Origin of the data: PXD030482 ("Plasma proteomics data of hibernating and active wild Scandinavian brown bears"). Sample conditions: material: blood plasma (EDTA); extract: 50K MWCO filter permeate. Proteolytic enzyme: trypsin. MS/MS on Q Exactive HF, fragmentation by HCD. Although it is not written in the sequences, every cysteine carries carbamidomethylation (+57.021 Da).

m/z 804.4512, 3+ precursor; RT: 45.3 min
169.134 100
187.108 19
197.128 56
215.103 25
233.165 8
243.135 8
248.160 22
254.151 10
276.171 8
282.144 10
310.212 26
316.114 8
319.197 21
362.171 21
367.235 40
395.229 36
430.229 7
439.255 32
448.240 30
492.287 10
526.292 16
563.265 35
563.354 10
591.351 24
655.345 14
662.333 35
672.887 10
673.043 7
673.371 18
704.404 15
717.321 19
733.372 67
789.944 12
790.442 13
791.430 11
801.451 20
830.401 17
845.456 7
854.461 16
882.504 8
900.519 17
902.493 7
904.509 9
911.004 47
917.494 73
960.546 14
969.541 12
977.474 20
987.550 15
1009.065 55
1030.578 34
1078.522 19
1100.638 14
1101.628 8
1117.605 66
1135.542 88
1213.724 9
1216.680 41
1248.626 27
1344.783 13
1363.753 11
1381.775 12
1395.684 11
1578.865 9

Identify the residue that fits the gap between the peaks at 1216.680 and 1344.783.
Observed 128.103, residue mass 128.095, matched to lysine (K).

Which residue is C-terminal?
Residue: lysine (K).

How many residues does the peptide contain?
Residues: 23.

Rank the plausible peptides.
1. [-17.0265]-QGLLPVLESFKVSLLAAVDEATK (0.99)

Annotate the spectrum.
- 169.134: int. PV-CO
- 917.494: y9
- 733.372: y7
- 1117.605: y11
- 197.128: int. PV
- 1009.065: y19 2+
- 911.004: y17 2+
- 1216.680: y12
- 367.235: a4
- 395.229: b4
- 662.333: y6
- 563.265: y5
- 1030.578: y10
- 439.255: int. PVLE
- 448.240: y4
- 310.212: int. LPV
- 215.103: int. VD
- 591.351: b6
- 248.160: y2
- 319.197: y3
- 187.108: int. VS
- 854.461: y16 2+
- 960.546: y18 2+
- 790.442: y15 2+ isotope
- 1344.783: y13
- 789.944: y15 2+
- 1381.775: b13
- 1363.753: b13-H2O
- 563.354: a6
- 492.287: b5
- 254.151: a3
- 672.887: y13 2+
- 282.144: b3
- 1578.865: y15
- 243.135: int. LE
- 276.171: int. FK
- 316.114: int. DEA
- 430.229: y4-H2O
- 902.493: b9-H2O
- 845.456: y16-H2O 2+